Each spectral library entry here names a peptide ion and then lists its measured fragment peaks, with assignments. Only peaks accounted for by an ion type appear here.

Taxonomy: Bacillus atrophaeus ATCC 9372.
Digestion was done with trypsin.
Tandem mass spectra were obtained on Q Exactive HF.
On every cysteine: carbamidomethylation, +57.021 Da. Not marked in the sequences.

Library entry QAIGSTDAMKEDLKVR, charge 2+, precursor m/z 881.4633
172.109|5 <a2>
175.119|10 <y1>
182.093|6 <b2-H2O>
200.104|18 <b2>
313.187|9 <b3>
353.184|4 <b4-NH3>
515.366|17 <y4>
545.311|4 <y9++>
630.391|5 <y5>
725.369|16 <y13++>
727.322|4 <b8-NH3>
759.437|9 <y6>
781.913|17 <y14++>
817.443|5 <y15++>
872.456|38 <prec-H2O++>
872.951|100 <prec-NH3++>
887.529|12 <y7>
1018.573|9 <y8>
1089.606|13 <y9>
1204.630|8 <y10>
1305.688|6 <y11>
1392.721|8 <y12>
1449.728|31 <y13>
1562.793|8 <y14>
How sure: almost certain

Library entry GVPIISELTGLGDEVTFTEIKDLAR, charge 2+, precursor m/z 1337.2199
211.144|26 <internal PI>
254.151|16 <b3>
324.228|30 <internal PII>
359.238|23 <y3>
367.232|12 <b4>
411.260|9 <internal PIIS>
474.266|15 <y4>
480.319|16 <b5>
540.303|21 <internal PIISE>
602.362|15 <y5>
653.387|14 <internal PIISEL>
696.389|9 <b7>
715.451|16 <y6>
809.472|11 <b8>
910.517|11 <b9>
945.537|17 <y8>
1080.615|10 <b11>
1092.622|12 <y9>
1097.551|11 <y20++>
1193.649|31 <y10>
1259.178|40 <y23++>
1292.711|16 <y11>
1328.193|9 <prec-H2O++>
1328.715|13 <prec-NH3++>
1421.768|29 <y12>
1536.806|18 <y13>
1593.810|100 <y14>
1706.890|28 <y15>
1763.919|70 <y16>
1864.971|66 <y17>
1978.066|25 <y18>
2194.143|33 <y20>
How sure: almost certain

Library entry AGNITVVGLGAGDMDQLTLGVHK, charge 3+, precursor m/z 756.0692
228.133|28 <internal GLG>
243.108|100 <b3>
284.172|44 <y2>
440.267|42 <y4>
538.297|27 <b6-H2O>
556.306|25 <b6>
654.394|54 <y6>
721.359|47 <y14++>
806.416|39 <y16++>
855.937|30 <y17++>
1010.570|33 <b12>
1141.588|29 <y10>
1313.646|65 <y12>
1384.671|25 <y13>
1441.707|65 <y14>
How sure: almost certain

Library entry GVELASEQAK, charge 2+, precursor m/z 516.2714
72.081|22 <imm(V)>
84.081|12 <imm(K-NH3)>
86.097|58 <imm(L/I)>
102.055|10 <imm(E)>
129.102|100 <a2>
130.087|7 <y1-NH3>
147.112|10 <y1>
157.097|56 <b2>
218.149|5 <y2>
286.140|20 <b3>
329.185|10 <y3-NH3>
346.206|16 <y3>
475.249|10 <y4>
562.283|34 <y5>
633.316|63 <y6>
746.404|22 <y7>
875.443|17 <y8>
How sure: almost certain